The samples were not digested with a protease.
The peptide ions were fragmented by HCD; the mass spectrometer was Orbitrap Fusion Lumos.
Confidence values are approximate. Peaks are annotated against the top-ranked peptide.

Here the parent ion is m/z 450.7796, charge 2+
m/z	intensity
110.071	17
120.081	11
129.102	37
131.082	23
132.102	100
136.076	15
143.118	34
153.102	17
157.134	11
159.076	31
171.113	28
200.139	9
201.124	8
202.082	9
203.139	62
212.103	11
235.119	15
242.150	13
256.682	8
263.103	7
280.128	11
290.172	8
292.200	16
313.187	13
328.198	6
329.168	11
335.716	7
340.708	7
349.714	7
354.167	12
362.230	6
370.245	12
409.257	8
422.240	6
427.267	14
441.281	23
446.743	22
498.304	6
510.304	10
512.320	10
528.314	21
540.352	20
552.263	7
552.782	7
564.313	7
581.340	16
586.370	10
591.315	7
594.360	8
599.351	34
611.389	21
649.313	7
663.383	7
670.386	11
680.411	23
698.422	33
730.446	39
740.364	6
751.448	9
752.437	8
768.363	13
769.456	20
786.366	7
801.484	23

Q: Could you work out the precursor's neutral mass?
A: 899.545 Da, calculated as (m/z − 1.00728) × 2.

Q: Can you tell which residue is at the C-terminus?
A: L/I = leucine or isoleucine.

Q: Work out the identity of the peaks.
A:
| m/z | ion |
|---|---|
| 132.102 | y1 |
| 203.139 | y2 |
| 290.172 | y3 |
| 730.446 | y7 |
| 801.484 | y8 |
| 171.113 | b2 |
| 427.267 | b4 |
| 540.352 | b5 |
| 611.389 | b6 |
| 698.422 | b7 |
| 349.714 | b7++ |
| 769.456 | b8 |
| 153.102 | b2-H2O |
| 409.257 | b4-H2O |
| 594.360 | b6-NH3 |
| 680.411 | b7-H2O |
| 340.708 | b7-H2O++ |
| 751.448 | b8-H2O |
| 752.437 | b8-NH3 |
| 143.118 | a2 |
| 131.082 | int AS-CO |
| 159.076 | int AS |
| 200.139 | int AK |
| 242.150 | int QL |
| 313.187 | int QLA |
| 328.198 | int AKQ |
| 370.245 | int KQL |
| 441.281 | int AKQL |

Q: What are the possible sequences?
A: VAKQLASAL
Confidence in the match: good

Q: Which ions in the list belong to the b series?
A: b2, b4, b5, b6, b7 and b8.

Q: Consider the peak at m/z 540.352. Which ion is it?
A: The ion observed at m/z 540.352 is b5. It represents the first 5 residues (VAKQL), charge 1+.

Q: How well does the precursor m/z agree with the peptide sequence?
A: Calculation gives m/z 450.7793, hence an error of +0.7 ppm.

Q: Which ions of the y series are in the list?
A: y1, y2, y3, y7 and y8.